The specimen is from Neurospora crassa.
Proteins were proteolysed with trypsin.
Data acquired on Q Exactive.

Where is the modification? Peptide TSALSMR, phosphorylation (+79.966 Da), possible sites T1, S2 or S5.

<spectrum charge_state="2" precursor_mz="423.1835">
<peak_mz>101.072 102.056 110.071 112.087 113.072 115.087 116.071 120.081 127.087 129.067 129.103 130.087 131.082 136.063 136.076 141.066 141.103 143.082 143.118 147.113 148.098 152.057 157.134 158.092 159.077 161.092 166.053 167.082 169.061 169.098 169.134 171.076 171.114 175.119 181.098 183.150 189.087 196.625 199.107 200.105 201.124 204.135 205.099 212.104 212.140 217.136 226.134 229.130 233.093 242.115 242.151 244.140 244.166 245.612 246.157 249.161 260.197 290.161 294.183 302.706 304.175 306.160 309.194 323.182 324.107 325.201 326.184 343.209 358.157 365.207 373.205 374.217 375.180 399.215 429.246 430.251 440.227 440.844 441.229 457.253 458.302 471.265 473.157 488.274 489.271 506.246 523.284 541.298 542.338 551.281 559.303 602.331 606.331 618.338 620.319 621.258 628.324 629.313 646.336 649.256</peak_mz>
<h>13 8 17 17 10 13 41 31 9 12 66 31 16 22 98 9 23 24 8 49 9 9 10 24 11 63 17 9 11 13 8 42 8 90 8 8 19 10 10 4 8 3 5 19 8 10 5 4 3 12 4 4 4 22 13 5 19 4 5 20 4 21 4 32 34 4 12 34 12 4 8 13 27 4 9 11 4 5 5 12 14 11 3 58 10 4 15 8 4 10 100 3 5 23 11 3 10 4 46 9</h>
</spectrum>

Localized to S5: TSALS[Phospho]MR. It is S5, and not S2, that fits b(2)+ at 189.087, b(4)+ at 373.205 and y(3)+ at 473.157. With the modification on S5 there is a fit to b(2)+ at 189.087, b(4)+ at 373.205 and y(3)+ at 473.157; with it on T1 there is not.

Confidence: confident, 99%
What each peak is: imm R-NH3 = 112.087; y(1)-NH3+ = 158.092; a(2)+ = 161.092; b(2)-H2O+ = 171.076; y(1)+ = 175.119; b(2)+ = 189.087; b(3)-H2O+ = 242.115; y(2)+ = 306.160; b(4)+ = 373.205; y(3)-H3PO4+ = 375.180; y(3)+ = 473.157; y(5)-H3PO4+ = 559.303; y(6)-H3PO4+ = 646.336